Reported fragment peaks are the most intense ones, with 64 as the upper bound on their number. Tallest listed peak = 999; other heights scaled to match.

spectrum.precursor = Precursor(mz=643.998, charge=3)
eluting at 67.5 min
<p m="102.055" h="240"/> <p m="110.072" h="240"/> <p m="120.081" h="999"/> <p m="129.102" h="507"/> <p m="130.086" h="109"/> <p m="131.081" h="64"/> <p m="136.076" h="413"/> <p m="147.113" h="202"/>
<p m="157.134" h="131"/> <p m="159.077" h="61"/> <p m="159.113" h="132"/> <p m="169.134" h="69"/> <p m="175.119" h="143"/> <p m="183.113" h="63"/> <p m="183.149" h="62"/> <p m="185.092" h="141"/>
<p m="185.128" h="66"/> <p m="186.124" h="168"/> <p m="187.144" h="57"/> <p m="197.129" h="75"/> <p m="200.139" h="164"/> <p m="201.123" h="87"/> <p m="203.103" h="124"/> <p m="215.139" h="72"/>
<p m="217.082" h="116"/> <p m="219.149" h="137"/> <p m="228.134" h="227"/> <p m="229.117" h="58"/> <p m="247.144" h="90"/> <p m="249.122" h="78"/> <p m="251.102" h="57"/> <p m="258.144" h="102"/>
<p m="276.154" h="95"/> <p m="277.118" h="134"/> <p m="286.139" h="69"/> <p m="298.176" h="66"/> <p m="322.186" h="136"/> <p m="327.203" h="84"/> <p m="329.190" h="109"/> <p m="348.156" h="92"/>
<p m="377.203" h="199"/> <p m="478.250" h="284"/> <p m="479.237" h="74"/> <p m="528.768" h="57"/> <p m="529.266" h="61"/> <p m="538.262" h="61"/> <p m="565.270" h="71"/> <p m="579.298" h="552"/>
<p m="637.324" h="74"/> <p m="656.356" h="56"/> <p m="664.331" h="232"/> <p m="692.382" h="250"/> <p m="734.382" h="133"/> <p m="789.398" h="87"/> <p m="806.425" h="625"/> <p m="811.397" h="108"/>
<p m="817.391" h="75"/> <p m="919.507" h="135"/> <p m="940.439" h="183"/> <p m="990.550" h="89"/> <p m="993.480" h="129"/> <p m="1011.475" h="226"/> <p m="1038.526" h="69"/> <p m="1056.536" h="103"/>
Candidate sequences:
* GKYSEVFEAINITTTEK [secure, 99%]
Modifications: none
Explained intensity: 77%
Bond coverage: 12 of 16
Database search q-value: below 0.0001
Protein match: Casein kinase II subunit alpha (CkIIalpha, P08181)
Protein positions: 46-62
Protein's organism: Drosophila melanogaster
Stretches of unproven order: G1-K2, Y3-V6
Ion assignments:
<p m="102.055" h="240"/>[imm(E)] <p m="110.072" h="240"/>[none] <p m="120.081" h="999"/>[imm(F)] <p m="129.102" h="507"/>[y1-H2O] <p m="130.086" h="109"/>[y1-NH3] <p m="131.081" h="64"/>[none] <p m="136.076" h="413"/>[imm(Y)] <p m="147.113" h="202"/>[y1]
<p m="157.134" h="131"/>[internal AI-CO] <p m="159.077" h="61"/>[none] <p m="159.113" h="132"/>[none] <p m="169.134" h="69"/>[none] <p m="175.119" h="143"/>[none] <p m="183.113" h="63"/>[none] <p m="183.149" h="62"/>[none] <p m="185.092" h="141"/>[internal TT-H2O]
<p m="185.128" h="66"/>[internal AI] <p m="186.124" h="168"/>[b2] <p m="187.144" h="57"/>[internal IT-CO] <p m="197.129" h="75"/>[internal IT-H2O] <p m="200.139" h="164"/>[internal IN-CO] <p m="201.123" h="87"/>[internal EV-CO] <p m="203.103" h="124"/>[internal TT] <p m="215.139" h="72"/>[internal IT]
<p m="217.082" h="116"/>[internal SE] <p m="219.149" h="137"/>[internal VF-CO] <p m="228.134" h="227"/>[internal IN] <p m="229.117" h="58"/>[internal EV] <p m="247.144" h="90"/>[internal VF] <p m="249.122" h="78"/>[internal FE-CO] <p m="251.102" h="57"/>[internal YS] <p m="258.144" h="102"/>[y2-H2O]
<p m="276.154" h="95"/>[y2] <p m="277.118" h="134"/>[internal FE] <p m="286.139" h="69"/>[none] <p m="298.176" h="66"/>[none] <p m="322.186" h="136"/>[none] <p m="327.203" h="84"/>[none] <p m="329.190" h="109"/>[none] <p m="348.156" h="92"/>[internal FEA]
<p m="377.203" h="199"/>[y3] <p m="478.250" h="284"/>[y4] <p m="479.237" h="74"/>[none] <p m="528.768" h="57"/>[none] <p m="529.266" h="61"/>[none] <p m="538.262" h="61"/>[none] <p m="565.270" h="71"/>[none] <p m="579.298" h="552"/>[y5]
<p m="637.324" h="74"/>[none] <p m="656.356" h="56"/>[none] <p m="664.331" h="232"/>[b6] <p m="692.382" h="250"/>[y6] <p m="734.382" h="133"/>[none] <p m="789.398" h="87"/>[y7-NH3] <p m="806.425" h="625"/>[y7] <p m="811.397" h="108"/>[b7]
<p m="817.391" h="75"/>[none] <p m="919.507" h="135"/>[y8] <p m="940.439" h="183"/>[b8] <p m="990.550" h="89"/>[y9] <p m="993.480" h="129"/>[none] <p m="1011.475" h="226"/>[b9] <p m="1038.526" h="69"/>[none] <p m="1056.536" h="103"/>[none]

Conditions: The sample was obtained from Drosophila melanogaster. Enzyme used for proteolysis: trypsin. Note that the data were acquired on Q Exactive with HCD fragmentation.